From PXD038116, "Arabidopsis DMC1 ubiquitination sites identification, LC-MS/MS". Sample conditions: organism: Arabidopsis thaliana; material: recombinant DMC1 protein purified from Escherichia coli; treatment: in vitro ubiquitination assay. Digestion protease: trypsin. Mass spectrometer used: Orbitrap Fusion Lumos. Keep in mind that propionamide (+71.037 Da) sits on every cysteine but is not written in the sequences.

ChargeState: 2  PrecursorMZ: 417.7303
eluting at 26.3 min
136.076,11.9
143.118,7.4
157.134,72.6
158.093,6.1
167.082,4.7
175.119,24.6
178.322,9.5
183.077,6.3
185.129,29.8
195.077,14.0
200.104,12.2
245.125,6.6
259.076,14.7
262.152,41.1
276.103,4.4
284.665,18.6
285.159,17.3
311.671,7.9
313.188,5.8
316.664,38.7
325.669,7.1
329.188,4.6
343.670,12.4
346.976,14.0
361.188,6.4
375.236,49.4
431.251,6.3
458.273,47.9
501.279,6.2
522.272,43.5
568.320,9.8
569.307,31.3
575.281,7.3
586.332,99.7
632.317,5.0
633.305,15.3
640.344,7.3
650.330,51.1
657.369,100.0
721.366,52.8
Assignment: LAQM[+15.9949]LSR 0.99
Modifications: oxidation on M4; Calculated monoisotopic mass: 833.4429 Da; Share of listed intensity explained: 78%; Measured neutral mass: 833.446 Da; Stretches of unproven order: none
Explained peaks:
- 157.13: a2
- 158.09: y1-NH3
- 175.12: y1
- 185.13: b2
- 200.10: internal-AQ
- 245.13: y2-NH3
- 262.15: y2
- 276.10: internal-QM[+15.9949]
- 313.19: b3
- 316.66: y5-H2O++
- 325.67: y5++
- 329.19: y6-CH4SO++
- 361.19: y6++
- 375.24: y3
- 458.27: y4-CH4SO
- 522.27: y4
- 586.33: y5-CH4SO
- 632.32: y5-H2O
- 633.31: y5-NH3
- 650.33: y5
- 657.37: y6-CH4SO
- 721.37: y6